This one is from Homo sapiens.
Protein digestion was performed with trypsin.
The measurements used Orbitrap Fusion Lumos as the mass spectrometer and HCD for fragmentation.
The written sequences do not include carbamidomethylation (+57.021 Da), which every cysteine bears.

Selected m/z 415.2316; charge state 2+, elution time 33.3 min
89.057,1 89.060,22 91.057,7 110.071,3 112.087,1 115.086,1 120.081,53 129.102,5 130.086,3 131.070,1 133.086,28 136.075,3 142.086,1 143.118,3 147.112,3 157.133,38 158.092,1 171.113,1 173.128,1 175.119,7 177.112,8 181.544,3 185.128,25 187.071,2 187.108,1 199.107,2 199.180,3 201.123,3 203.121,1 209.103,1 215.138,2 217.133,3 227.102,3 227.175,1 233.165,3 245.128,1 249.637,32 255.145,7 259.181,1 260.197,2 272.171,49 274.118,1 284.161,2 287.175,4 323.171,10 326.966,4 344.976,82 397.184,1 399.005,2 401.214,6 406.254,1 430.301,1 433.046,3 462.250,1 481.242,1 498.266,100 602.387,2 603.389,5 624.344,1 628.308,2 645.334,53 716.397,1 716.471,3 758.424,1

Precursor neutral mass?
The m/z less the proton mass (1.00728), all multiplied by 2, is 828.449 Da.

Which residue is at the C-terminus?
The residue is arginine (R).

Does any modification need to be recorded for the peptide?
No reportable modification.

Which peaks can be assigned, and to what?
y1 (175.12), y2 (272.17), y3 (401.21), y4 (498.27), y4++ (249.64), y5 (645.33), y5++ (323.17), y6 (758.42), b2 (185.13), y1-NH3 (158.09), y2-NH3 (255.15), y4-NH3 (481.24), y5-NH3 (628.31), a2 (157.13), int PE-CO (199.11), int FP-CO (217.13), int PE (227.10), int FP (245.13), imm R-NH3 (112.09), imm F (120.08)

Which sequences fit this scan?
ALFPEPR (confidence 99%)

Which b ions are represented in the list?
b2.

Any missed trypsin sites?
Missed cleavages: none.

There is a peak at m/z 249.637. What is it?
You are looking at y4++ at m/z 249.637, which corresponds to the last 4 residues (PEPR), charge 2+.

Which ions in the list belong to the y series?
y1, y2, y3, y4, y5 and y6.